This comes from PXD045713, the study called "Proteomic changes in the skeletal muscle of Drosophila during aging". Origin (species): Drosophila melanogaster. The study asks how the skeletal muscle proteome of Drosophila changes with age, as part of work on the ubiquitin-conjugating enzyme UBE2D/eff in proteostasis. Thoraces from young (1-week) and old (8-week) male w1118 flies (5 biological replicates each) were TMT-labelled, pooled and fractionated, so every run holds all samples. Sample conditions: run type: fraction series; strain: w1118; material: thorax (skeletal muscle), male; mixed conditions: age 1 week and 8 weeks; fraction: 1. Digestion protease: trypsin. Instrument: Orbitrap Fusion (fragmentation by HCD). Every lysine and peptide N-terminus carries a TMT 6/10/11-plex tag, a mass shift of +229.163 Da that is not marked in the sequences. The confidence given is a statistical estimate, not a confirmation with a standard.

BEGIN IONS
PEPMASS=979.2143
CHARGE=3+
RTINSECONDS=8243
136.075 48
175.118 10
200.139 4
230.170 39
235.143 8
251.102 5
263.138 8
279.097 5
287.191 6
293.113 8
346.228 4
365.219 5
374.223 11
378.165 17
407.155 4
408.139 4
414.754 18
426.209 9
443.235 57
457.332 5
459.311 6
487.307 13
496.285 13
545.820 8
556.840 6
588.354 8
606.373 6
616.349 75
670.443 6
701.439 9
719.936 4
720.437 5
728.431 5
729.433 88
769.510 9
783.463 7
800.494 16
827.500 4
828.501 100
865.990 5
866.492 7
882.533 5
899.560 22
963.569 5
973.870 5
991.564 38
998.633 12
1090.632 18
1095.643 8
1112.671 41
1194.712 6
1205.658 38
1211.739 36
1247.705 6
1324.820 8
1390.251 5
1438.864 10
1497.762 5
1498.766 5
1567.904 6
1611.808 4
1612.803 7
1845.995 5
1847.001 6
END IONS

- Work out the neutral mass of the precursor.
  First m/z − 1.00728, then × 3: 2934.621 Da.

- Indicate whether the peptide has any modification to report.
  No, there is none to report.

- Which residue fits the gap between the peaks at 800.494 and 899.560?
  The residue mass of valine (V) is 99.068, which matches the gap of 99.066.

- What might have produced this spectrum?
  GSLEIVYVDYENIVNVVKPGNR - 99%

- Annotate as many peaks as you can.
  136.075 Imm-Y, 175.118 y1, 230.170 cleaved tag, 235.143 int VY-CO, 251.102 int DY-CO, 263.138 int VY, 279.097 int DY, 287.191 b1, 293.113 int YE, 346.228 a2, 374.223 b2, 378.165 int YVD, 407.155 int YEN, 408.139 int DYE, 426.209 y4-NH3, 443.235 y4, 457.332 int VK, 459.311 a3, 487.307 b3, 556.840 y8++, 588.354 a4, 606.373 y9++, 616.349 b4, 670.443 int NVVK, 701.439 a5, 719.936 y11++, 720.437 y11++ iso1, 729.433 b5, 783.463 y5-NH3, 800.494 y5, 828.501 b6, 865.990 y13++, 866.492 y13++ iso1, 882.533 y6-NH3, 899.560 y6, 963.569 a7, 991.564 b7, 998.633 y7, 1090.632 b8, 1095.643 y8-NH3, 1112.671 y8, 1194.712 y9-NH3, 1205.658 b9, 1211.739 y9, 1324.820 y10, 1438.864 y11, 1497.762 b11, 1498.766 b11 iso1, 1567.904 y12, 1611.808 b12, 1612.803 b12 iso1, 1845.995 y14, 1847.001 y14 iso1

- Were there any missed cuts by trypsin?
  Missed cleavages: none.